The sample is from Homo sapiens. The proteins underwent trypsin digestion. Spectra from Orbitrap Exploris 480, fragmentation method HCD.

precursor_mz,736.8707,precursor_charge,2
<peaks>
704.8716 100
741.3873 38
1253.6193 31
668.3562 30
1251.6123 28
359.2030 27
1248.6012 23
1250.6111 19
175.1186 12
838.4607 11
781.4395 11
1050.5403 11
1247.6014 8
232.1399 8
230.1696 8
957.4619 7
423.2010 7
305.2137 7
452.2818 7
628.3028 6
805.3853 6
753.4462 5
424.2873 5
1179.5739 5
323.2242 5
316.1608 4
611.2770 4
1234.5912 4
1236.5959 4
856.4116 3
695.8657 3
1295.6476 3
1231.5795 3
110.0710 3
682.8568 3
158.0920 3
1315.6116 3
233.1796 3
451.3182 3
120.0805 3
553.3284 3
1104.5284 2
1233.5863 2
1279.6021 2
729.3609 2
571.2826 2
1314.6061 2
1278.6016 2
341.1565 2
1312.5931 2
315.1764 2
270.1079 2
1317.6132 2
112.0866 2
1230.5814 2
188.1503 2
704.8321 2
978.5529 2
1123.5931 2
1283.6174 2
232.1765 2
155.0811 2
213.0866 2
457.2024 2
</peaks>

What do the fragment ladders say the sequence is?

The precursor appears at m/z 736.8707 with charge 2+; its neutral mass is 1471.727 Da.

The y ladder begins at 19.018 (water plus a proton) and is read from the C-terminus:
y1 175.1186: +156.1008 = R
y3 423.2010: +248.0824 = a gap that could be M(+15.99) + T
y? 805.3853: +382.1843 = unidentified residues
Last y ion to MH+: 667.35 = unidentified residues

b series, N-terminal residue first, counted from a proton (1.007):
b1 452.2818: +451.2745 = F with the terminal +304.21
b2 553.3284: +101.0466 = T
b3 668.3562: +115.0278 = maybe D
b4 781.4395: +113.0833 = L/I
b5 838.4607: +57.0212 = G
b7 1050.5403: +212.0796 = a gap that could be D + P
How far from the last b ion to MH+ minus water? 404.18 = unidentified residues

What the steps support is (tmtpro)-FT[115.0278 Da]LG[212.0796 Da][248.0824 Da]R; they leave the rest open. L = Leu or Ile.

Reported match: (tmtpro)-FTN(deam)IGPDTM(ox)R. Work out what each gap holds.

115.0278 Da is N(deam), whose residues add up to 115.027.
212.0796 Da is PD, whose residues add up to 212.080.
248.0824 Da is TM(ox), whose residues add up to 248.083.
The whole peptide comes to 1471.730 Da, against 1471.727 measured.

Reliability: 0.99
Ion assignments: 704.87: p-CH4SO 2+; 741.39: y7-CH4SO; 668.36: b3; 359.20: y3-CH4SO; 175.12: y1; 838.46: b5; 781.44: b4; 1050.54: b7; 957.46: y9-CH4SO; 423.20: y3; 305.21: intact tag; 452.28: b1; 628.30: y6-CH4SO; 805.39: y7; 753.45: a4; 424.29: a1; 856.41: y8-CH4SO; 158.09: y1-NH3; 120.08: imm. F; 553.33: b2; 571.28: y5-CH4SO; 270.11: GPD internal; 112.09: imm. R-NH3